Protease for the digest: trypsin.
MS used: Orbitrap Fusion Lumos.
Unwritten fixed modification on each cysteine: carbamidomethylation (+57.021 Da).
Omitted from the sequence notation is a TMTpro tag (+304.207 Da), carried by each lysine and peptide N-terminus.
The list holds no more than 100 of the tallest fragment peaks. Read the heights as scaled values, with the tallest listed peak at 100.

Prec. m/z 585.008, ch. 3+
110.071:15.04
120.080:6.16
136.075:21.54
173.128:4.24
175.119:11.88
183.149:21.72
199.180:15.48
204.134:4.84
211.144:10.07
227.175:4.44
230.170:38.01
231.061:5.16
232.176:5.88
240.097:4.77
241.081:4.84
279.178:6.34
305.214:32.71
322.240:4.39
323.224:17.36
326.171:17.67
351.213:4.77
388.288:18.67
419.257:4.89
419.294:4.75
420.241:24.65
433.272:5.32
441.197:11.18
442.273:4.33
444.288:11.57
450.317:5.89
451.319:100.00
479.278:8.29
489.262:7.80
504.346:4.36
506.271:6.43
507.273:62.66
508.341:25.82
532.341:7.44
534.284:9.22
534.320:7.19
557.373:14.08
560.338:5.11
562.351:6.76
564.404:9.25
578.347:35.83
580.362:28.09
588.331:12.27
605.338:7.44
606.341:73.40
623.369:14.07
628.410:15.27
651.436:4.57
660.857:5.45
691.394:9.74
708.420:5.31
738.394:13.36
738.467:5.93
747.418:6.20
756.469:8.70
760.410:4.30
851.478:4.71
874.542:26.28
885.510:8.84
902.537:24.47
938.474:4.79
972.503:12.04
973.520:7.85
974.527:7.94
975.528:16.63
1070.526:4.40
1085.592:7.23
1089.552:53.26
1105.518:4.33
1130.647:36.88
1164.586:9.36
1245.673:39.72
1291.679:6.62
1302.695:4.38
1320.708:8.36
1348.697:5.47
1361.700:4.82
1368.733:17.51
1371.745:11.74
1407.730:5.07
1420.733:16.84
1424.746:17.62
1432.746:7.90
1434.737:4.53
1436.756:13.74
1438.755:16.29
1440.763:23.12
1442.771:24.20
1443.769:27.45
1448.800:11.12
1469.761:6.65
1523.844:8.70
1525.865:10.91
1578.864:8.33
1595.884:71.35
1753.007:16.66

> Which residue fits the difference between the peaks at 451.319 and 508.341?
Spacing 57.022 -> glycine (G), residue mass 57.021.

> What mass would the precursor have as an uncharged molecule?
Neutral mass = 3 × (m/z − 1.00728) = 1752.002 Da.

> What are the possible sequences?
RLAQELDDGK
Confidence: 99%

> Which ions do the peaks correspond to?
tag ion 305.214, b(3)++ 323.224, y(1) 451.319, y(2) 508.341, b(2)-NH3 557.373, y(3)-NH3 606.341, y(3) 623.369, b(3)-NH3 628.410, y(4) 738.394, b(4)-NH3 756.469, y(5) 851.478, a(5) 874.542, b(5)-NH3 885.510, b(5) 902.537, b(7) 1130.647, b(8) 1245.673, b(9) 1302.695, prec 1753.007

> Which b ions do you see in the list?
b3, b5, b7, b8 and b9.

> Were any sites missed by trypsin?
1, namely after R1.

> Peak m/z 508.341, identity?
Peak m/z 508.341 -> y(2): the last 2 residues (GK), charge 1+.